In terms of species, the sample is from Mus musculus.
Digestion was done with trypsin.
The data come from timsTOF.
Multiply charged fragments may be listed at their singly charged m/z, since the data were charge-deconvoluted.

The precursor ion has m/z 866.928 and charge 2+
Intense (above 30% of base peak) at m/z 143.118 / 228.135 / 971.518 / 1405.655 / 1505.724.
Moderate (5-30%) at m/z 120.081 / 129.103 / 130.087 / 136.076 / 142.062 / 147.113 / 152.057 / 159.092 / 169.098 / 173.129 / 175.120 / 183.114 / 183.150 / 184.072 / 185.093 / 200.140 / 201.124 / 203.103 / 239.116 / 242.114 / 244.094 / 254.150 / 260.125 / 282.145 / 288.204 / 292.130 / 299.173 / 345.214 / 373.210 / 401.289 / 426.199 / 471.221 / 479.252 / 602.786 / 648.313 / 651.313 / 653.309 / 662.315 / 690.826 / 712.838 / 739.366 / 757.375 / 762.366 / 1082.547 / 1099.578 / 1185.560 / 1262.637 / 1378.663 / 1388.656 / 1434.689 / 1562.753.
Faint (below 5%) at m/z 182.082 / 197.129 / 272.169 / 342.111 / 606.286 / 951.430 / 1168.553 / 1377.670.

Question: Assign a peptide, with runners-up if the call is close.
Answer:
  (cam)-IGAGDYQPTEQDILR | 0.85

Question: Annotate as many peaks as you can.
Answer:
175.120	y1
288.204	y2
401.289	y3
971.518	y8
1099.578	y9
1262.637	y10
1377.670	y11
1434.689	y12
1505.724	y13
1562.753	y14
228.135	b2
299.173	b3
471.221	b5
1082.547	y9-NH3
143.118	a1
200.140	a2
244.094	QD internal
292.130	YQ internal
136.076	immonium Y

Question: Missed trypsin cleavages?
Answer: It has none.

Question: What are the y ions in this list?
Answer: y1, y2, y3, y8, y9, y10, y11, y12, y13 and y14.

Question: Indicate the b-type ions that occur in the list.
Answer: b2, b3 and b5.